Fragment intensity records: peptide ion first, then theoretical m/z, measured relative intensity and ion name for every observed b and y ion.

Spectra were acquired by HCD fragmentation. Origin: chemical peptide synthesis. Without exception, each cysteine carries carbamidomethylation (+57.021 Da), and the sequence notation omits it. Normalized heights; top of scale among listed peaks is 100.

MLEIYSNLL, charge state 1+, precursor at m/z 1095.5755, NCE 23
964.481:100 "b8"
851.397:31 "b7"
737.354:14 "b6"
722.408:6 "y6"
650.322:25 "b5"
609.324:17 "y5"
487.258:20 "b4"
374.174:14 "b3"

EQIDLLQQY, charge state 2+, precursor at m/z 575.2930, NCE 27
968.505:21 "b8"
840.446:24 "b7"
712.388:51 "b6"
664.366:4 "y5"
599.304:100 "b5"
551.282:9 "y4"
486.219:27 "b4"
438.198:19 "y3"
371.193:12 "b3"
310.140:58 "y2"
258.108:28 "b2"
182.081:90 "y1"

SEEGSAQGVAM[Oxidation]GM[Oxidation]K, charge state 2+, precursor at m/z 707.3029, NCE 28
1197.524:18 "y12"
1068.481:42 "y11"
1063.436:3 "b11"
1011.460:20 "y10"
924.428:45 "y9"
916.401:3 "b10"
853.391:48 "y8"
845.364:10 "b9"
746.295:7 "b8"
725.332:100 "y7"
689.274:16 "b7"
668.311:14 "y6"
663.787:4 "y13^2"
599.266:38 "y12^2"
569.242:73 "y5"
561.215:14 "b6"
534.744:5 "y11^2"
506.234:3 "y10^2"
498.205:22 "y4"
490.178:11 "b5"
462.717:4 "y9^2"
427.199:4 "y8^2"
403.146:14 "b4"
351.170:21 "y3"
346.124:27 "b3"
294.148:3 "y2"
217.082:64 "b2"
147.113:10 "y1"